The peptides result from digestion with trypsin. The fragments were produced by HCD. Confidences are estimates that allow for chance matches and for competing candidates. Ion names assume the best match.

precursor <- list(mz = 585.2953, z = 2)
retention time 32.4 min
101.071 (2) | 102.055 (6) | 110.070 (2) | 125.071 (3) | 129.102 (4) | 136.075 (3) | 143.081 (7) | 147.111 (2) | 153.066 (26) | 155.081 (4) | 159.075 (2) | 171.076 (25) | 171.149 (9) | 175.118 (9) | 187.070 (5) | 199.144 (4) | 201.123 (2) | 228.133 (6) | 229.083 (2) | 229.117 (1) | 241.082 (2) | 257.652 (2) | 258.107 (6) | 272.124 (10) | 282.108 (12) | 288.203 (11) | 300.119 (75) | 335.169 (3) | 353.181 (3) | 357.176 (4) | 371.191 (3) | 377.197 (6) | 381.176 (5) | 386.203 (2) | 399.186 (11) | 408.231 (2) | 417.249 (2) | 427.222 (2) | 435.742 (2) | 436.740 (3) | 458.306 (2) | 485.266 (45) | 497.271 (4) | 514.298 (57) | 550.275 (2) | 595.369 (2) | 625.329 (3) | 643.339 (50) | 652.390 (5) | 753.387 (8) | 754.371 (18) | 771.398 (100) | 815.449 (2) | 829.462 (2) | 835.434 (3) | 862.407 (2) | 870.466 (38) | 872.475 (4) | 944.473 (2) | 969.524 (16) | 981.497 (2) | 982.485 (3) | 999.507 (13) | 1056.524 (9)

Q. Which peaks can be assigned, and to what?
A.
101.071  immonium Q
102.055  immonium E
143.081  a2+
153.066  b2-H2O+
159.075  int(GE-CO)
171.076  b2+
175.118  y1+
187.070  int(GE)
201.123  int(EV-CO)
228.133  int(VQ)
229.117  int(EV)
258.107  int(QE)
272.124  a3+
282.108  b3-H2O+
288.203  y2+
300.119  b3+
357.176  int(EVQ)
371.191  a4+
377.197  y6-H2O++
381.176  b4-H2O+
386.203  y6++
399.186  b4+
417.249  y3+
427.222  y7-NH3++
497.271  y4-NH3+
514.298  y4+
625.329  y5-H2O+
643.339  y5+
753.387  y6-H2O+
754.371  y6-NH3+
771.398  y6+
870.466  y7+
981.497  y8-H2O+
982.485  y8-NH3+
999.507  y8+
1056.524  y9+

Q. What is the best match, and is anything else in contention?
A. {"(+42.01)-AGEVQEPELR": "99%"}

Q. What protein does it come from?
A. Zinc-alpha-2-glycoprotein (AZGP1, P25311), residues 242 to 251.

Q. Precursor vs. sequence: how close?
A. m/z calculated: 585.2935. Resulting error: +3.1 ppm.

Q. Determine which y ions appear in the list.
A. y1, y2, y3, y4, y5, y6, y7, y8 and y9.

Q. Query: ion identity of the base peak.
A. m/z 771.398 is identified as y6+, representing the last 6 residues (QEPELR), charge 1+.